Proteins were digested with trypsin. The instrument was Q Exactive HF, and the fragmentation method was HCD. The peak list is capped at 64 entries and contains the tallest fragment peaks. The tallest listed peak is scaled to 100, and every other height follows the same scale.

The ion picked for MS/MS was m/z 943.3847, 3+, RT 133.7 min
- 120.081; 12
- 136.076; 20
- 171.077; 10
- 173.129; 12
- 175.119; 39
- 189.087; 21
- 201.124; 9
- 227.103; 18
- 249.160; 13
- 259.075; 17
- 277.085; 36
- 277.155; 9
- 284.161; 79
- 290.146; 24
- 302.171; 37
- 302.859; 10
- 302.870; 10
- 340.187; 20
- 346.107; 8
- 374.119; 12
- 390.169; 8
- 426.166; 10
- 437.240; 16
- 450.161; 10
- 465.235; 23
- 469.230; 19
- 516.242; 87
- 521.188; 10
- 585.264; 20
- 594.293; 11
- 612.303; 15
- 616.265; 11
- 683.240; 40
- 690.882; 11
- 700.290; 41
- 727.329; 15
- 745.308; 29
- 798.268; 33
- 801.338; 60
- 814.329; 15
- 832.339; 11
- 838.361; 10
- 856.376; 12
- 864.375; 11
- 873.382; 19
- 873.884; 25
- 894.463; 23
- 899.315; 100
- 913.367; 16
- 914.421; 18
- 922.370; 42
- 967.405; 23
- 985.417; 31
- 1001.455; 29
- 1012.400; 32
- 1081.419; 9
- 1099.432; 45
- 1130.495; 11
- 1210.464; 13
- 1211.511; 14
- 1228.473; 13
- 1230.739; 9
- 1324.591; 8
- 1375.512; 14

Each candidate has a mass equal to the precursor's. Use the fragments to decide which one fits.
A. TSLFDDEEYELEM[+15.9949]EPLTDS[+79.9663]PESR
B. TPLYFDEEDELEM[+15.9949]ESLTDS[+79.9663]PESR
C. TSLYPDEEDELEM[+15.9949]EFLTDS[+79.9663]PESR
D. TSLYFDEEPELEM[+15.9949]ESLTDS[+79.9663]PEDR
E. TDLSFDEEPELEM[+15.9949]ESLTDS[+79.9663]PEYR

(D)
The number of matched b and y ions is 3 for A, 1 for B, 4 for C, 21 for D and 1 for E.

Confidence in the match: 0.99
Peak assignments: 175.119 y(1), 290.146 y(2), 516.242 y(4), 683.240 y(5), 798.268 y(6), 899.315 y(7), 450.161 y(7)^2, 1012.400 y(8), 1099.432 y(9), 1228.473 y(10), 1375.512 y(11), 922.370 y(15)^2, 189.087 b(2), 302.171 b(3), 465.235 b(4), 612.303 b(5), 727.329 b(6), 856.376 b(7), 985.417 b(8), 1211.511 b(10), 1324.591 b(11), 585.264 y(5)-98, 700.290 y(6)-98, 801.338 y(7)-98, 914.421 y(8)-98, 1001.455 y(9)-98, 1081.419 y(9)-18, 1130.495 y(10)-98, 1210.464 y(10)-18, 873.382 y(15)-98^2, 913.367 y(15)-18^2, 171.077 b(2)-18, 284.161 b(3)-18, 594.293 b(5)-18, 838.361 b(7)-18, 967.405 b(8)-18, 437.240 a(4), 173.129 int(SL-28), 201.124 int(SL), 227.103 int(EP), 249.160 int(LY-28), 259.075 int(EM[+15.9949]-18), 277.085 int(EM[+15.9949]), 277.155 int(LY), 340.187 int(PEL), 374.119 int(DEE), 390.169 int(LEM[+15.9949]), 426.166 int(YFD), 469.230 int(EPEL), 521.188 int(FDEE), 616.265 int(PELEM[+15.9949]), 745.308 int(PELEM[+15.9949]E), 120.081 imm F, 136.076 imm Y, 873.884 y(15)-98^2 M+1